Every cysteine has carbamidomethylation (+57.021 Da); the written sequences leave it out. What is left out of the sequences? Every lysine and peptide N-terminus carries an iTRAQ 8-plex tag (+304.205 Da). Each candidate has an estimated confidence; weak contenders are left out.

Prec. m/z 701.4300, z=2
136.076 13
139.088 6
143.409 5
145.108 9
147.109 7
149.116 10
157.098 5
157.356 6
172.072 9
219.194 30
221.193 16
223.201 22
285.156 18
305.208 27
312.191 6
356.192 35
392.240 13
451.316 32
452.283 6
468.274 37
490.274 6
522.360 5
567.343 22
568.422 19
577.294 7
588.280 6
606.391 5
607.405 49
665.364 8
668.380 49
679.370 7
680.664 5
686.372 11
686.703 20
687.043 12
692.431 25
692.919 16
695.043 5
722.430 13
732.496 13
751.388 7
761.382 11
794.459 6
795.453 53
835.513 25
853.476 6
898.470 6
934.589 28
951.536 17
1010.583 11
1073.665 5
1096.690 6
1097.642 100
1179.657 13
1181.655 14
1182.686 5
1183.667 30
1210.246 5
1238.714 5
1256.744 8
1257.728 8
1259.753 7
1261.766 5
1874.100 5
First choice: YVLDGVK
Estimated probability: 99%
Other candidates: nothing close
PTMs: only the fixed ones; Chemical formula: C51[13C]14H108N14[15N]2O17; Calculated monoisotopic mass: 1400.8489 Da; Backbone bonds with an ion: 5 of 6; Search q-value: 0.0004; From protein: Peptidase M24 domain-containing protein (PTTT1_LOCUS14708, A0A8J9S3K0); Position in protein: 100-106; Precursor neutral mass: 1400.845 Da; Residues whose order the peaks leave open: G5-V6
Identified fragments: {"imm Y": 136.076, "y(1)": 451.316, "b(1)": 468.274, "b(2)": 567.343, "y(3)": 607.405, "precursor-H2O++": 692.431, "precursor-NH3++": 692.919, "y(4)": 722.430, "b(4)": 795.453, "y(5)": 835.513, "y(6)": 934.589, "b(6)": 951.536}

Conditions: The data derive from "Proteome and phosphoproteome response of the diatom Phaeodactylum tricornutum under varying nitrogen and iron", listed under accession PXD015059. Organism of origin: Phaeodactylum tricornutum. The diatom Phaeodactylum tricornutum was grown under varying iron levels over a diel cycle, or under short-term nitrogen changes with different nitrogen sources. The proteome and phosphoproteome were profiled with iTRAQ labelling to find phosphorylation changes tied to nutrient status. Recorded for this sample: material: cells. Protein cleavage by trypsin. Acquisition instrument: LTQ Orbitrap Velos.